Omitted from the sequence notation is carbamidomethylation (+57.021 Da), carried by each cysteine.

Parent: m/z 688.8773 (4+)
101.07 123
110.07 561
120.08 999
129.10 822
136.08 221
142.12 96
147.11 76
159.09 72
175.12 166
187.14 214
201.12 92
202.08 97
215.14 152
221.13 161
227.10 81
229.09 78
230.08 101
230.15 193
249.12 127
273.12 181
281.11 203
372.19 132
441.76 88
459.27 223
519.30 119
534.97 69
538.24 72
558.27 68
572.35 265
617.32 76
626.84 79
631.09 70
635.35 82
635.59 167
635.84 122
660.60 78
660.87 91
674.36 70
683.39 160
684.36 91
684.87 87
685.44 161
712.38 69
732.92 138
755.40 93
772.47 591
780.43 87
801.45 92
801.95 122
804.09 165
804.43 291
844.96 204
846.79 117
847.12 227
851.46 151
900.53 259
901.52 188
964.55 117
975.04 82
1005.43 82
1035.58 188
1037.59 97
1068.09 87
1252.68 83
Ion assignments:
175.12 → y1
459.27 → y4
572.35 → y5
685.44 → y6
772.47 → y7
900.53 → y8
1037.59 → y9
519.30 → y9^2
1252.68 → y11
626.84 → y11^2
683.39 → y12^2
732.92 → y13^2
801.45 → y14^2
844.96 → y15^2
975.04 → y17^2
804.09 → y21^3
846.79 → y22^3
635.35 → y22^4
660.60 → y23^4
215.14 → b2
804.43 → b7
441.76 → y8-H2O^2
187.14 → a2
201.12 → internal LS
230.15 → internal TK
101.07 → imm. Q
110.07 → imm. H
120.08 → imm. F
635.59 → y22^4 iso1
635.84 → y22^4 iso2
801.95 → y14^2 iso1
847.12 → y22^3 iso1
Rank 1: ITKFENAFLSHVISQHQSLLGNIR
How sure: 0.99
Alternatives: none
Molecular formula: C124H198N36O35
Theoretical neutral mass: 2751.4820 Da
Mass error: -0.7 ppm
Backbone bonds with an ion: 16 of 23
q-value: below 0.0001
Protein match: ATP synthase F(1) complex subunit alpha, mitochondrial (Atp5f1a, Q03265)
Protein positions: 504-527
Organism: Mus musculus

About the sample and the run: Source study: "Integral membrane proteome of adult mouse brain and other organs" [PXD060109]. The sample is from Mus musculus. The sample: genotype: wild type; material: lung; extract: integral membrane fraction (carbonate-extracted); time: adult. The peptides result from digestion with trypsin.